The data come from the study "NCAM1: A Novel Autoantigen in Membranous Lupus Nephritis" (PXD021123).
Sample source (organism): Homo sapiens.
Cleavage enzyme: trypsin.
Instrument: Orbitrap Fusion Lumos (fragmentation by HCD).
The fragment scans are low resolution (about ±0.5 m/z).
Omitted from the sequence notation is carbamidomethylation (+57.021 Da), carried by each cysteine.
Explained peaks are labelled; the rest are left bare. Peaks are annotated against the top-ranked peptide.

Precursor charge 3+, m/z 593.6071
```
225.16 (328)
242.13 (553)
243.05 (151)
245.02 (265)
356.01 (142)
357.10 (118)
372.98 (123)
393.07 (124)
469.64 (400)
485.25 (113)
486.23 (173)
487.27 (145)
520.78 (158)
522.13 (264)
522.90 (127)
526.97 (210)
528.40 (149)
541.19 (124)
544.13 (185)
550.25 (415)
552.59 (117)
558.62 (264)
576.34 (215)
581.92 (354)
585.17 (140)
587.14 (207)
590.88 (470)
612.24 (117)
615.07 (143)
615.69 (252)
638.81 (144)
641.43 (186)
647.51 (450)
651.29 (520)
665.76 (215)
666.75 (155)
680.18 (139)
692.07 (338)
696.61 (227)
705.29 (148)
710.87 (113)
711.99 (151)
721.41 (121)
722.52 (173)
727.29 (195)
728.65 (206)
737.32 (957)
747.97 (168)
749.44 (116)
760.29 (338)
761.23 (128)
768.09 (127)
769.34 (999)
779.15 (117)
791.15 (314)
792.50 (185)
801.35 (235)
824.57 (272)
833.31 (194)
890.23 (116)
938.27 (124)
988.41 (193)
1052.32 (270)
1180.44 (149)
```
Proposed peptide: unassigned
Precursor neutral mass: 1777.799 Da